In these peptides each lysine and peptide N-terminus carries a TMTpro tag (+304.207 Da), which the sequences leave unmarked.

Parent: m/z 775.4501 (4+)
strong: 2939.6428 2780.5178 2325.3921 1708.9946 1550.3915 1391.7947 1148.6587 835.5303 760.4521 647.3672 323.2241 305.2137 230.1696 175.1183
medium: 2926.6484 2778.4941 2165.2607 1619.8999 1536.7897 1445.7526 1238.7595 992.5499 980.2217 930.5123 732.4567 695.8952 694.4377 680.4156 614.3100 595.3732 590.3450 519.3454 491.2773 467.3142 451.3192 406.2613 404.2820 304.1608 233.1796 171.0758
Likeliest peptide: TLTGKEIEIDIEPTDKVER
Conf.: fairly high, 90%
Precursor error: +0.7 ppm
Bonds covered: 8 of 18
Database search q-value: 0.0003
Residues whose order the peaks leave open: T3-E6, I7-D10, I11-E12, P13-D15, K16-V17
Marked peaks:
  175.12 y_1
  304.16 y_2
  305.21 tag ion
  406.26 b_1
  519.35 b_2
  695.90 y_9^2
  732.46 int GKEI
  835.53 y_4
  1148.66 y_7
  1238.76 b_6
  1708.99 b_10

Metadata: Species: Mus musculus. Conditions of this sample: strain: C57BL/6J; genotype: wild type; mixed in run: ages 6, 15, 24 and 30 months. Digestion of the proteins employed trypsin. Instrument = Orbitrap Fusion Lumos.